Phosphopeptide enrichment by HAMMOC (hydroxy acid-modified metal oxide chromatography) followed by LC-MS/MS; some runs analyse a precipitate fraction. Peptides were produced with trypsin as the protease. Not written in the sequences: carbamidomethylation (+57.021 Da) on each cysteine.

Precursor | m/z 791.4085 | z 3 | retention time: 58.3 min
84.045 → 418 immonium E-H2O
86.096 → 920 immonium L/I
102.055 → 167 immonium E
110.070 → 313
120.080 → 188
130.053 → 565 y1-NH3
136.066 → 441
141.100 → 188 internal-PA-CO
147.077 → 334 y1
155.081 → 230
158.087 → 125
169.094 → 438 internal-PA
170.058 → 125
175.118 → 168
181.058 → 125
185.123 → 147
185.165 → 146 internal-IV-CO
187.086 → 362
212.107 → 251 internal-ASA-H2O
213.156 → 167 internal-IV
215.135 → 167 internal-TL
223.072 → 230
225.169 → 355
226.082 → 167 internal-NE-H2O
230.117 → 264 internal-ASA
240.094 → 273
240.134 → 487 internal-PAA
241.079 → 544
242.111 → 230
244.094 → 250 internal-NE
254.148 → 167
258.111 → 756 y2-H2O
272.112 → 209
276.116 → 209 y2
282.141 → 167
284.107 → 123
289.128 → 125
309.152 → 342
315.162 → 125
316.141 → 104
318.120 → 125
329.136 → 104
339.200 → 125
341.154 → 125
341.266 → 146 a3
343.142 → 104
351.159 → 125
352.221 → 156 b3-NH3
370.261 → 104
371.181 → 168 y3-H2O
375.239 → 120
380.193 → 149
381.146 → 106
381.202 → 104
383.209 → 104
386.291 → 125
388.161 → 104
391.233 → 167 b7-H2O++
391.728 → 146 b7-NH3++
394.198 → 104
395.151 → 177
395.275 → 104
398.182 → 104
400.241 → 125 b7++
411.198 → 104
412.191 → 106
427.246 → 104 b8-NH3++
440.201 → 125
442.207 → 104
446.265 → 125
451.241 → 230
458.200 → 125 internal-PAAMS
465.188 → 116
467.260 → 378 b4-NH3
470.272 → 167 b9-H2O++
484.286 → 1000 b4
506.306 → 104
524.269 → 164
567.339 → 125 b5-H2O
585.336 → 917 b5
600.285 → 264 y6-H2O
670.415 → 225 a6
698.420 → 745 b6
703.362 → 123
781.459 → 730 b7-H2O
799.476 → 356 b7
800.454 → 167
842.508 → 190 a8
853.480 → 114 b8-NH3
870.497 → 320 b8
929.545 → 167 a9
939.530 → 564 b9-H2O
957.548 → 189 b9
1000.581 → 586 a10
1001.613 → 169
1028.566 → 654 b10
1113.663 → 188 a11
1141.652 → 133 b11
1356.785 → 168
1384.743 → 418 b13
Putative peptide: RIVDTLTASALNEPAAMSAALEQ - 99%
Elemental formula: C100H170N28O36S
Theoretical neutral mass: 2371.2053 Da
Precursor mass error: -0.7 ppm
Bond coverage: 11 of 22
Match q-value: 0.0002
Observed mass: 2371.204 Da